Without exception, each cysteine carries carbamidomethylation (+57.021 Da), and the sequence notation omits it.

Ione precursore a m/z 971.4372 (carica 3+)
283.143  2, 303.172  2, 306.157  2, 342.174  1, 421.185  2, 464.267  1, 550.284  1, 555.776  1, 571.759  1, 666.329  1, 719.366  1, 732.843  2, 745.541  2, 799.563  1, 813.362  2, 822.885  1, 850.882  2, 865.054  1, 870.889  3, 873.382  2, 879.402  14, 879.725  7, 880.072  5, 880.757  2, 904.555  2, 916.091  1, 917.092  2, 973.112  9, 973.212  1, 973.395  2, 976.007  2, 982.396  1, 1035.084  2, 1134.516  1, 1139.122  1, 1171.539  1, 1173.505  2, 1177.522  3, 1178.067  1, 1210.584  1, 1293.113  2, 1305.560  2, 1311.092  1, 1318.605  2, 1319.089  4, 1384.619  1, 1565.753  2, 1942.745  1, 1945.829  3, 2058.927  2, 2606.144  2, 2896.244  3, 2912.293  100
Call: FEPGQSHAGVVQYSHN[Deamidated]QMQEHVDMR
Confidence: low, 40%
Close rivals: FEPGQSHAGVVQ[Deamidated]YSHNQMQEHVDMR [very low, 35%]
Matched peaks for the first candidate: 306.157 y2; 421.185 y3; 1173.505 y9; 2058.927 y17; 1177.522 y20++; 1318.605 y23++; 2912.293 prec

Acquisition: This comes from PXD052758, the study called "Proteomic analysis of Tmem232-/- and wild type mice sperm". Organism(s): Mus musculus. Experimental condition: material: sperm from caudal epididymis; time: 8 weeks old; multiplexed genotypes: Tmem232 knockout and wild type. The peptides come from proteins digested with trypsin. Acquisition was done on timsTOF Pro. Charge deconvolution was applied to those fragments whose charge was readable.